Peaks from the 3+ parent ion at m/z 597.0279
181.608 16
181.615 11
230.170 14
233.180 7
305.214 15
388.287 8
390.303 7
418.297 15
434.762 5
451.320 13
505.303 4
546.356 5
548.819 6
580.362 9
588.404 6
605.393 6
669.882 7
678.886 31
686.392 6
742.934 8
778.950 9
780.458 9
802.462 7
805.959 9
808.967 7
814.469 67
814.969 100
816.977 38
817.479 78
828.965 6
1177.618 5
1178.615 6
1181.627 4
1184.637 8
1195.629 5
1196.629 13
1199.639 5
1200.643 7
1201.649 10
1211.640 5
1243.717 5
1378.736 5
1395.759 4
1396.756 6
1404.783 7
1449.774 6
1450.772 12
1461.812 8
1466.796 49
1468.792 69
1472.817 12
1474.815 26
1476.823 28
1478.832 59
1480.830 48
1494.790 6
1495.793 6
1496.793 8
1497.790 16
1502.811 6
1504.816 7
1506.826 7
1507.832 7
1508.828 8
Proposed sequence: unknown

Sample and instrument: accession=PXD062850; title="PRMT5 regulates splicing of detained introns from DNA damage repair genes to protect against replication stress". The sample was obtained from Homo sapiens. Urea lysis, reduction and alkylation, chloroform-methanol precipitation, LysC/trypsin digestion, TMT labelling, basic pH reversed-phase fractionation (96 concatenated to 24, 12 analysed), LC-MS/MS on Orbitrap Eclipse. Sample conditions: material: Merkel cell carcinoma cells. The digesting enzyme was trypsin. The peptide ions were fragmented by HCD; the mass spectrometer was Orbitrap Eclipse.